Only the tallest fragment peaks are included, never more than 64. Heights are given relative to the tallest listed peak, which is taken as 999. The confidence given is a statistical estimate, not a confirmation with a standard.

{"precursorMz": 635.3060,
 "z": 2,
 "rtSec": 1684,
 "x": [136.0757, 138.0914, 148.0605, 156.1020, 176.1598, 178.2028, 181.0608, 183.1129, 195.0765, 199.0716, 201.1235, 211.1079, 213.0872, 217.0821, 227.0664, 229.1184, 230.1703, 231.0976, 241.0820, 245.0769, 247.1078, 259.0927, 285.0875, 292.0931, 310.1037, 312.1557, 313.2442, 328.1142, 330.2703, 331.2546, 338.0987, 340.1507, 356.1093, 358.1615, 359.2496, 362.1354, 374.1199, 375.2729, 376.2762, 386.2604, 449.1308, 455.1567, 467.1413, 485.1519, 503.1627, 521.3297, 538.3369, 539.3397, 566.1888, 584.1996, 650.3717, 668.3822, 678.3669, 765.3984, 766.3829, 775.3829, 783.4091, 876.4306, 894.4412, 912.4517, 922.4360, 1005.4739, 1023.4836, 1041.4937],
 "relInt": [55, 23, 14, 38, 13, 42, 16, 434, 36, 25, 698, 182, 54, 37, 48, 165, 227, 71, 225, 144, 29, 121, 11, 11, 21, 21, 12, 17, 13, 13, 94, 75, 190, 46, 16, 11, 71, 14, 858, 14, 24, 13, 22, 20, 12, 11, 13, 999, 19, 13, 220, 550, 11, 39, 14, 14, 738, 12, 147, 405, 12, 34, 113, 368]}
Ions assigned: 136.0757 imm(Y), 201.1235 a2+, 211.1079 b2-H2O+, 217.0821 ED-CO internal, 227.0664 ED-H2O internal, 229.1184 b2+, 230.1703 tag ion, 231.0976 EE-CO internal, 241.0820 EE-H2O internal, 245.0769 ED internal, 259.0927 EE internal, 340.1507 b3-H2O+, 356.1093 EED-H2O internal, 358.1615 b3+, 359.2496 y1-NH3+, 374.1199 EED internal, 376.2762 y1+, 503.1627 EEDE internal, 521.3297 y2-H2O+, 539.3397 y2+, 650.3717 y3-H2O+, 668.3822 y3+, 765.3984 y4-H2O+, 766.3829 y4-NH3+, 783.4091 y4+, 894.4412 y5-H2O+, 912.4517 y5+, 1023.4836 y6-H2O+, 1041.4937 y6+
ID: EVEEDEYK[+229.1629], very strong
Modifications: a TMT 6/10/11-plex tag on K8
Calculated mass: 1268.5975 Da
Precursor mass error: -0.1 ppm
Explained intensity: 85%
Bond coverage: 6 of 7
Protein match: Endoplasmin (Hsp90b1, P08113)
Organism: Mus musculus

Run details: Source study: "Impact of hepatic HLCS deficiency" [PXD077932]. Organism: Mus musculus. The sample: run type: fraction series; material: liver; genotype: Hlcs floxed; time: 24 h fasted; tmt mix: eGFP-injected control and iCre-injected Hlcs liver knockout; fraction: 9. The digesting enzyme was trypsin. Instrument: Orbitrap Fusion Lumos; fragmentation: HCD.